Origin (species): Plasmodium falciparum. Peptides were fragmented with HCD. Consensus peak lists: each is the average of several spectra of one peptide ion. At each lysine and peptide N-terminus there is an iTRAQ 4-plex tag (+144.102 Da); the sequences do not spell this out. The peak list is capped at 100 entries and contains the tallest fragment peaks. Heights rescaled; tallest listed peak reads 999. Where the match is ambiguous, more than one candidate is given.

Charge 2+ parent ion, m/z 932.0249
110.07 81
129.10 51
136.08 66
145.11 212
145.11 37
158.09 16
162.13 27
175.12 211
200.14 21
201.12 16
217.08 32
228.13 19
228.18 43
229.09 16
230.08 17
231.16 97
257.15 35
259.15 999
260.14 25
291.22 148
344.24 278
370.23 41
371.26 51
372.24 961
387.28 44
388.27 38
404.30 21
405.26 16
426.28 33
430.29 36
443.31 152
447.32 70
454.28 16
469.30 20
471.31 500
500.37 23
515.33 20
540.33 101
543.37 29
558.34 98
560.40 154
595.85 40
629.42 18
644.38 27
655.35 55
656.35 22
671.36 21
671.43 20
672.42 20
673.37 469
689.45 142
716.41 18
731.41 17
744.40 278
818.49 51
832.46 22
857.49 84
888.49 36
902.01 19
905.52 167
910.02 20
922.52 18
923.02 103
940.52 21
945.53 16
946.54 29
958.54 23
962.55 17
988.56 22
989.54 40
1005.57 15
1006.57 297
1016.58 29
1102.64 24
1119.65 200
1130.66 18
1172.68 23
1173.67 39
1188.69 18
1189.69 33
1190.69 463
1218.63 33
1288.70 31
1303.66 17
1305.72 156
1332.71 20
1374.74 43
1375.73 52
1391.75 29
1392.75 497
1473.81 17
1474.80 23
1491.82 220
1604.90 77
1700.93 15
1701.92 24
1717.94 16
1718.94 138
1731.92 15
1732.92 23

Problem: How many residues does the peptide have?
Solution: 14 residues.

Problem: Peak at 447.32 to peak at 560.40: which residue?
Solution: The residue mass of leucine or isoleucine (L/I) is 113.08, which matches the gap of 113.08.

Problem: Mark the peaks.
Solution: 175.12 y_1 +R, 447.32 y_2 +K, 560.40 y_3 +I, 689.45 y_4 +E, 818.49 y_5 +E, 905.52 y_6 +S, 1006.57 y_7 +T, 1119.65 y_8 +L, 1190.69 y_9 +A, 595.85 y_9^2, 1305.72 y_10 +D, 1392.75 y_11 +S, 1491.82 y_12 +V, 1604.90 y_13 +I, 259.15 b_1 +N, 372.24 b_2 +I, 471.31 b_3 +V, 558.34 b_4 +S, 673.37 b_5 +D, 744.40 b_6 +A, 857.49 b_7 +L, 958.54 b_8 +T, 1303.66 b_11 +SEE, 158.09 y_1-NH3, 430.29 y_2-NH3, 543.37 y_3-NH3, 671.43 y_4-H2O, 672.42 y_4-NH3, 888.49 y_6-NH3, 988.56 y_7-H2O, 989.54 y_7-NH3, 1102.64 y_8-NH3, 1172.68 y_9-H2O, 1173.67 y_9-NH3, 1288.70 y_10-NH3, 1374.74 y_11-H2O, 1375.73 y_11-NH3, 1473.81 y_12-H2O, 1474.80 y_12-NH3, 454.28 b_3-NH3, 540.33 b_4-H2O, 655.35 b_5-H2O, 940.52 b_8-H2O, 231.16 a_1, 344.24 a_2, 443.31 a_3, 716.41 a_6, 923.02 prec-H2O^2, 217.08 internal-SE, 515.33 internal-EIK, 644.38 internal-EEIK, 145.11 intact tag, 656.35 b_5-H2O iso1

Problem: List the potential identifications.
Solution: NIVSDALTSEEIKR (0.99)

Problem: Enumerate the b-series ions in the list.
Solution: b1, b2, b3, b4, b5, b6, b7, b8 and b11.

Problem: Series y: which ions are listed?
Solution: y1, y2, y3, y4, y5, y6, y7, y8, y9, y10, y11, y12 and y13.